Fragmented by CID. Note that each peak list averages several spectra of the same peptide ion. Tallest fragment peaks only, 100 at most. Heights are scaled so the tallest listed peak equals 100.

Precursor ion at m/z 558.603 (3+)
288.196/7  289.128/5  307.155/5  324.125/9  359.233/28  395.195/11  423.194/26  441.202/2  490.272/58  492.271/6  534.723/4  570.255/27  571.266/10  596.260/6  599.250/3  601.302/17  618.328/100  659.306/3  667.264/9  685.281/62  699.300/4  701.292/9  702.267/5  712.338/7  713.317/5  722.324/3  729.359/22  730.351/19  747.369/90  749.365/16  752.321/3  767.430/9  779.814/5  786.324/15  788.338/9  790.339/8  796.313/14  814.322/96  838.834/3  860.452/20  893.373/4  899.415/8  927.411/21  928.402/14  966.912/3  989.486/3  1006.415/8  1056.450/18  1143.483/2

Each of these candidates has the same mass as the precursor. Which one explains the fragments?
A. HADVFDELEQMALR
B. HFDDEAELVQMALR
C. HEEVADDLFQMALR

Option A. Matching the b and y ions to the spectrum gives 14 for A, 5 for B and 6 for C.

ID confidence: 99%
Fragment annotation: 288.196 y2 | 359.233 y3 | 490.272 y4 | 618.328 y5 | 747.369 y6 | 860.452 y7 | 989.486 y8 | 324.125 b3 | 423.194 b4 | 570.255 b5 | 685.281 b6 | 814.322 b7 | 927.411 b8 | 1056.450 b9 | 601.302 y5-NH3 | 729.359 y6-H2O | 730.351 y6-NH3 | 667.264 b6-H2O | 796.313 b7-H2O | 395.195 a4 | 786.324 a7 | 899.415 a8 | 571.266 b5 isotope | 928.402 b8 isotope